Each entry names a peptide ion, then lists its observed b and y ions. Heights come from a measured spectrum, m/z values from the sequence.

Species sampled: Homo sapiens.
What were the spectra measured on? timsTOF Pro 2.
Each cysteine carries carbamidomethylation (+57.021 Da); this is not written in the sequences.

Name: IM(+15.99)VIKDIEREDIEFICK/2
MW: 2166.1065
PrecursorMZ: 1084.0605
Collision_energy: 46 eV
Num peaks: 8
420.228 45 y3
567.296 78 y4
696.339 96 y5
809.423 61 y6
958.528 100 b8
1053.492 13 y8
1243.672 86 b10
1451.720 79 y11

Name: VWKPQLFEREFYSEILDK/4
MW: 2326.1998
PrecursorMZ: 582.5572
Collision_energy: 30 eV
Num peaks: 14
262.140 54 y2
488.308 29 y4
639.361 64 b5
704.383 48 y6
714.854 48 y11 2+
788.388 64 y12 2+
844.930 54 y13 2+
867.446 33 y7
908.959 62 y14 2+
920.457 42 b14 2+
957.486 100 y15 2+
1021.533 60 y16 2+
1033.541 26 b16 2+
1143.557 49 y9

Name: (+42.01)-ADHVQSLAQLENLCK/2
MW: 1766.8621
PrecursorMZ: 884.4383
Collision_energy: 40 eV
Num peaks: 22
307.143 94 y2
366.141 73 b3
420.228 50 y3
465.209 67 b4
534.270 38 y4
593.268 61 b5
663.313 87 y5
680.300 86 b6
776.397 82 y6
793.384 84 b7
864.421 77 b8
904.456 81 y7
975.493 47 y8
992.480 67 b9
1088.577 67 y9
1105.564 18 b10
1175.609 50 y10
1234.606 73 b11
1303.667 52 y11
1402.736 54 y12
1461.733 41 b13
1621.764 100 b14

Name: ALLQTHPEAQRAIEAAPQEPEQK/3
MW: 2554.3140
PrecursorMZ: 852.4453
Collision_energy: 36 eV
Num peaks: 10
664.378 45 b6
715.399 76 b13 2+
758.368 22 y6
855.421 45 y7
946.479 56 y17 2+
1015.008 55 y18 2+
1028.035 19 b19 2+
1065.532 100 y19 2+
1129.562 59 y20 2+
1205.111 43 b22 2+

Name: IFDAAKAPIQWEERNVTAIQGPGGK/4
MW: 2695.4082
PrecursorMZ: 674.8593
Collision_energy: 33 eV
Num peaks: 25
261.160 37 b2
358.208 36 y4
376.187 31 b3
415.230 61 y5
528.298 34 b10 2+
543.289 36 y6
656.373 36 y7
663.860 48 y13 2+
717.393 31 b7
727.410 28 y8
728.381 48 y14 2+
814.446 34 b8
821.421 42 y15 2+
828.431 25 b14 2+
828.457 4 y9
885.450 23 y16 2+
885.452 48 b15 2+
927.530 23 b9
941.992 35 y17 2+
990.518 100 y18 2+
1026.037 53 y19 2+
1055.588 15 b10
1077.571 33 b19 2+
1090.085 23 y20 2+
1326.712 21 y13

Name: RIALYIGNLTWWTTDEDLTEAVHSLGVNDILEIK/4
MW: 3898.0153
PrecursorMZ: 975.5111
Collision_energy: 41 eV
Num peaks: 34
341.230 25 b3
451.266 100 b8 2+
454.314 59 b4
507.808 48 b9 2+
558.332 89 b10 2+
615.408 26 y5
617.377 45 b5
651.372 67 b11 2+
730.461 69 b6
744.411 73 b12 2+
787.482 36 b7
794.935 37 b13 2+
818.949 42 y15 2+
845.459 40 b14 2+
869.473 61 y16 2+
901.525 41 b8
902.973 55 b15 2+
967.494 83 b16 2+
983.528 38 y18 2+
1000.567 50 y9
1014.609 53 b9
1048.050 53 y19 2+
1081.549 46 b18 2+
1105.563 44 y20 2+
1115.657 62 b10
1156.087 93 y21 2+
1206.611 35 y22 2+
1299.650 53 y23 2+
1301.736 24 b11
1337.742 31 y12
1392.690 58 y24 2+
1393.693 25 b24 2+
1487.816 26 b12
1507.848 20 y14

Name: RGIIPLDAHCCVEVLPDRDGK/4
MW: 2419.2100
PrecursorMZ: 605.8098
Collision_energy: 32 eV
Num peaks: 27
319.161 13 y3
325.721 20 b6 2+
344.175 24 y6 2+
440.298 33 b4
475.262 19 y4
487.283 18 b9 2+
514.772 18 y9 2+
567.298 17 b10 2+
590.289 14 y5
644.322 13 y11 2+
647.313 36 b11 2+
650.435 12 b6
687.342 45 y6
696.847 41 b12 2+
724.337 20 y12 2+
761.369 100 b13 2+
765.462 25 b7
792.867 8 y13 2+
800.426 20 y7
810.903 26 b14 2+
828.385 21 y14 2+
836.499 14 b8
899.495 10 y8
973.558 6 b9
990.967 16 y17 2+
1028.537 4 y9
1127.605 11 y10